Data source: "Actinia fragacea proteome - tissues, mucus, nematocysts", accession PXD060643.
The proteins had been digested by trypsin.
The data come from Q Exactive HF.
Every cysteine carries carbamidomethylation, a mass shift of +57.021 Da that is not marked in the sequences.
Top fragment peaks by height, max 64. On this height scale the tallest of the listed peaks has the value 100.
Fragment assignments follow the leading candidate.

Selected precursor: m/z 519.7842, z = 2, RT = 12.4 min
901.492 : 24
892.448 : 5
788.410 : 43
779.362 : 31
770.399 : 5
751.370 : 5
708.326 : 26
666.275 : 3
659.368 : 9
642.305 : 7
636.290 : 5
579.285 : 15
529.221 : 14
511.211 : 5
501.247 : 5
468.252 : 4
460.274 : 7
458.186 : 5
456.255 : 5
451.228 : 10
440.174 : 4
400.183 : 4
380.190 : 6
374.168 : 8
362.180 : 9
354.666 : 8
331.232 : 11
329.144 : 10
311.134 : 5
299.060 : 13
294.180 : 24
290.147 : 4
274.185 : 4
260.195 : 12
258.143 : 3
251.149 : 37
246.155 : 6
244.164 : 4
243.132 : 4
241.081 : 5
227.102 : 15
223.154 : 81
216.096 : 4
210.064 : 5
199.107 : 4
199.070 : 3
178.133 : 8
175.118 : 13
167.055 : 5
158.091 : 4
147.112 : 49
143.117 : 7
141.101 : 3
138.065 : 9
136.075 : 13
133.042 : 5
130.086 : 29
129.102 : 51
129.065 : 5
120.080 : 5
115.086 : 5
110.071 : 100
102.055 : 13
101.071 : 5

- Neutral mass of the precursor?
  1037.554 Da [(m/z − 1.00728) × 2].

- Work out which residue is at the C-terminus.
  K (lysine).

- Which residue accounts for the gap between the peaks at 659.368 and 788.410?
  Observed 129.042, residue mass 129.043, matched to glutamate (E).

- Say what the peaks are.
  101.071 (Q immonium) | 102.055 (E immonium) | 110.071 (H immonium) | 129.102 (y1-H2O+) | 130.086 (y1-NH3+) | 147.112 (y1+) | 223.154 (a2+) | 243.132 (internal-IE) | 251.149 (b2+) | 260.195 (y2+) | 290.147 (b5++) | 311.134 (internal-EAQ-H2O) | 329.144 (internal-EAQ) | 331.232 (y3+) | 354.666 (b6++) | 362.180 (b3-H2O+) | 380.190 (b3+) | 400.183 (internal-AQEA) | 451.228 (b4+) | 458.186 (internal-EAQE) | 460.274 (y4+) | 579.285 (b5+) | 659.368 (y6+) | 708.326 (b6+) | 751.370 (a7+) | 770.399 (y7-H2O+) | 779.362 (b7+) | 788.410 (y7+) | 892.448 (b8+) | 901.492 (y8+)

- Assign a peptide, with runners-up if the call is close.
  - HIEAQEAIK, 99%

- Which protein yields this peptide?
  PDZ and LIM domain protein 5-like isoform X1 (LOC116308055, A0A6P8J2Q6, Actinia tenebrosa), residues 67 to 75.